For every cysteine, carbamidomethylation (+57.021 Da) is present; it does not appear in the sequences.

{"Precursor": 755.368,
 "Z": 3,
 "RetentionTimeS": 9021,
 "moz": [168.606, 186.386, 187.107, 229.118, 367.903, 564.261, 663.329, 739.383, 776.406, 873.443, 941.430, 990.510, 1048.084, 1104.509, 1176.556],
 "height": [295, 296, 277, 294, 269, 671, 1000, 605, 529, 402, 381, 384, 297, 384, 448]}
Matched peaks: y6 (564.261), y7 (663.329), y8 (776.406), y10 (990.510), b8 (941.430), b9 (1104.509), y2-17 (187.107), internal EV (229.118)
Best hit: AEFEVHEVYAVDVLVSSGEGK [probable]
Calculated monoisotopic mass: 2263.1008 Da
Cleavages seen: 6 of 20
Taxon: Cricetulus griseus
Observed mass: 2263.082 Da
Order not shown by the fragments: A1-V8, A10-V11, D12-V13, S16-K21

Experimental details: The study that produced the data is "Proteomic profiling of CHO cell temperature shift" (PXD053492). The sample was obtained from Cricetulus griseus. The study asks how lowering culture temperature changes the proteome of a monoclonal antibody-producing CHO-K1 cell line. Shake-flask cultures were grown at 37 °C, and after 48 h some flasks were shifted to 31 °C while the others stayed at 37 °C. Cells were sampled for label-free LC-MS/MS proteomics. Experimental condition: strain: CHO-K1 (monoclonal antibody producing); material: cells; medium: SFM-II; treatment: 37 °C (no shift). Enzyme: trypsin. Instrument and fragmentation method: Orbitrap Eclipse, HCD.